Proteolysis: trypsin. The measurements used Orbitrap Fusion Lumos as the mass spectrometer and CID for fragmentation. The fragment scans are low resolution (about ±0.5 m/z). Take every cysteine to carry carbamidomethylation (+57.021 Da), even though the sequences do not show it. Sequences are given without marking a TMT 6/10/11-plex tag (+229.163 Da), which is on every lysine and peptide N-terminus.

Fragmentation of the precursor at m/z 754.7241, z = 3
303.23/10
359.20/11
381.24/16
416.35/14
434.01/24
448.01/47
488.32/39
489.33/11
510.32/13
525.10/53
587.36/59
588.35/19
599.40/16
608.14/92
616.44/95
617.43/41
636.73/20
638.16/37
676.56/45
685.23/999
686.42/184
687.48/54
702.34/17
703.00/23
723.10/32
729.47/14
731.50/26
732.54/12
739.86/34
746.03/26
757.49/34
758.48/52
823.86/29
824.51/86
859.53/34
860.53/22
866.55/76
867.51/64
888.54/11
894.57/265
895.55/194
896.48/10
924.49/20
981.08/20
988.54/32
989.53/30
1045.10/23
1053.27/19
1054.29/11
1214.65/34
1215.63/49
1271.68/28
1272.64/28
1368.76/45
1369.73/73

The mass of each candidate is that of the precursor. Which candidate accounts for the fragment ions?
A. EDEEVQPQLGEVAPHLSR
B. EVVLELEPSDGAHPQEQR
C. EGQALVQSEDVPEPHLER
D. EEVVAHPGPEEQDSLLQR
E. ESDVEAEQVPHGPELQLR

EEVVAHPGPEEQDSLLQR (D). In terms of matched b and y ions, the counts are 3 for A, 3 for B, 5 for C, 24 for D and 6 for E.

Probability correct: 99%
Peak labels:
303.23 → y2
416.35 → y3
616.44 → y5
731.50 → y6
859.53 → y7
988.54 → y8
1214.65 → y10
608.14 → y10^2+
1271.68 → y11
1368.76 → y12
685.23 → y12^2+
488.32 → b2
587.36 → b3
757.49 → b5
894.57 → b6
448.01 → b6^2+
638.16 → b10^2+
823.86 → b13^2+
866.55 → a6
489.33 → b2 M+1
588.35 → b3 M+1
617.43 → y5 M+1
732.54 → y6 M+1
860.53 → y7 M+1
895.55 → b6 M+1